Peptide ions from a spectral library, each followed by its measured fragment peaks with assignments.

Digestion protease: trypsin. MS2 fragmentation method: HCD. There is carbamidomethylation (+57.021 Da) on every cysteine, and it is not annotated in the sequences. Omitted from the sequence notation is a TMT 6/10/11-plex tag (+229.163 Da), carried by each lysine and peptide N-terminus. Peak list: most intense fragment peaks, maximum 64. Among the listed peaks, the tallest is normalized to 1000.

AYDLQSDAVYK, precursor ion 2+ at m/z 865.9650
136.075 <52>[imm Y] 173.148 <49> 176.158 <63> 186.152 <39> 188.158 <77>
190.074 <63> 200.101 <28> 230.169 <853>[cleaved tag] 243.107 <27> 261.111 <132>
273.211 <188>[a1] 279.095 <26>[int YD] 301.205 <340>[b1] 314.144 <34> 331.215 <30>
332.147 <63> 359.210 <72> 376.273 <411>[y1] 436.273 <75>[a2] 447.310 <51>
464.268 <160>[b2] 490.250 <34> 507.309 <49> 523.340 <53> 539.335 <451>[y2]
574.248 <48> 575.367 <40> 576.296 <30> 579.293 <1000>[b3] 604.293 <52>
638.403 <142>[y3] 664.381 <47>[a4] 676.413 <36> 687.331 <49> 692.376 <217>[b4]
709.441 <323>[y4] 763.447 <41> 792.439 <72>[a5] 820.433 <228>[b5] 824.464 <110>[y5]
834.483 <26> 857.450 <29>[prec-NH3++] 879.473 <33>[a6] 907.465 <66>[b6] 911.496 <205>[y6]
931.534 <230> 1022.489 <504>[b7] 1039.554 <93>[y7] 1044.618 <41> 1065.538 <26>[a8]
1093.528 <300>[b8] 1127.583 <43> 1152.636 <152>[y8] 1164.606 <39>[a9] 1192.596 <172>[b9]
1267.668 <59>[y9] 1355.660 <40>[b10] 1430.724 <67>[y10] 1501.766 <27> 1555.793 <30>
1572.797 <57> 1573.798 <195> 1575.810 <68> 1576.806 <72>
ID confidence: 0.99